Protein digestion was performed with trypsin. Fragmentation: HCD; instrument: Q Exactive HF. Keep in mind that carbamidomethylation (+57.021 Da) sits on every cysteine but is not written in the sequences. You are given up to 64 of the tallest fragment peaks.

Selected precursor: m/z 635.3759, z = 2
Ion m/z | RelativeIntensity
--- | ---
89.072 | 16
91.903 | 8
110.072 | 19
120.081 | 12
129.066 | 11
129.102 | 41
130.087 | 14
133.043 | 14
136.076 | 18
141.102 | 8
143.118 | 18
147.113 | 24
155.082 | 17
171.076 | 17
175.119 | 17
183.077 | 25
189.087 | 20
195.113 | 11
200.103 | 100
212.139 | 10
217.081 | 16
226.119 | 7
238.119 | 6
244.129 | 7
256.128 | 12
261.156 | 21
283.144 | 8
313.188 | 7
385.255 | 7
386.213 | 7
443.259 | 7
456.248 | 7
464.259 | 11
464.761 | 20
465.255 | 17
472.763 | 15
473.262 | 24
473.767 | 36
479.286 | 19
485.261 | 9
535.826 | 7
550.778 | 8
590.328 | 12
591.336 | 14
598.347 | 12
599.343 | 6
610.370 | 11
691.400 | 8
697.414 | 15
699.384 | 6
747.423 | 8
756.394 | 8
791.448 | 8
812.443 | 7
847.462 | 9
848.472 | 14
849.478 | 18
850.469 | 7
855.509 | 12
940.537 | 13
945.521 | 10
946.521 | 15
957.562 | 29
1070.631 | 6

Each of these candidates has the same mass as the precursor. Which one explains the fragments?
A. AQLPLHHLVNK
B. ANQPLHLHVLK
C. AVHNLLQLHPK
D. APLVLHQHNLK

It is A, AQLPLHHLVNK.

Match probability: 99%
Fragment assignments: 110.072 is immonium H, 129.102 is y1-H2O, 130.087 is y1-NH3, 147.113 is y1, 183.077 is b2-NH3, 200.103 is b2, 244.129 is y2-NH3, 261.156 is y2, 313.188 is b3, 464.259 is internal HLVN, 479.286 is y8++, 485.261 is internal PLHH, 535.826 is y9++, 591.336 is y10-NH3++, 598.347 is internal PLHHL, 610.370 is y5, 697.414 is internal PLHHLV, 747.423 is y6, 940.537 is y8-NH3, 957.562 is y8, 1070.631 is y9